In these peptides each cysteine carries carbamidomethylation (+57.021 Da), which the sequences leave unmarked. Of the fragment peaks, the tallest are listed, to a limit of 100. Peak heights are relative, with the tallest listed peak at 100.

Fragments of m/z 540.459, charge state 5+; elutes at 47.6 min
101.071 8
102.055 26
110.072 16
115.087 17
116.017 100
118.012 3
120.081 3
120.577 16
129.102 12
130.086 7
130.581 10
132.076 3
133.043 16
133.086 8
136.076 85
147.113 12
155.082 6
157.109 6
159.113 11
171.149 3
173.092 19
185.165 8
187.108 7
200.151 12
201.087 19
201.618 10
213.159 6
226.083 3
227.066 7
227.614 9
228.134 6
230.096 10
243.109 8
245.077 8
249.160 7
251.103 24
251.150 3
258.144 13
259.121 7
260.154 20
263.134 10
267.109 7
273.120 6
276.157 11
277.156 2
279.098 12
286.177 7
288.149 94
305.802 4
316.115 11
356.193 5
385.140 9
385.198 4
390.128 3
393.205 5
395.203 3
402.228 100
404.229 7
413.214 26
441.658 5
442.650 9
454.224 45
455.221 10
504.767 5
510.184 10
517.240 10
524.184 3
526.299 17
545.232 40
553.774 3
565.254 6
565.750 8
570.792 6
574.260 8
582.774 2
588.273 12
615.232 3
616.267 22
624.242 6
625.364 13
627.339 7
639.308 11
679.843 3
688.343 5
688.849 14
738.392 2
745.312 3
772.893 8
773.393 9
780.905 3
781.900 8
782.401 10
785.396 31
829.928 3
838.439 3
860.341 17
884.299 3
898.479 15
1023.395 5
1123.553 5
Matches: unassigned
Measured neutral mass: 2697.259 Da

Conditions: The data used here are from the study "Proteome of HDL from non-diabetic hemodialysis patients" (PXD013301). organism=Homo sapiens. The sample: material: HDL from plasma; clinical group: hemodialysis, non-diabetic. Enzyme used for proteolysis: trypsin. Instrument used: Q Exactive.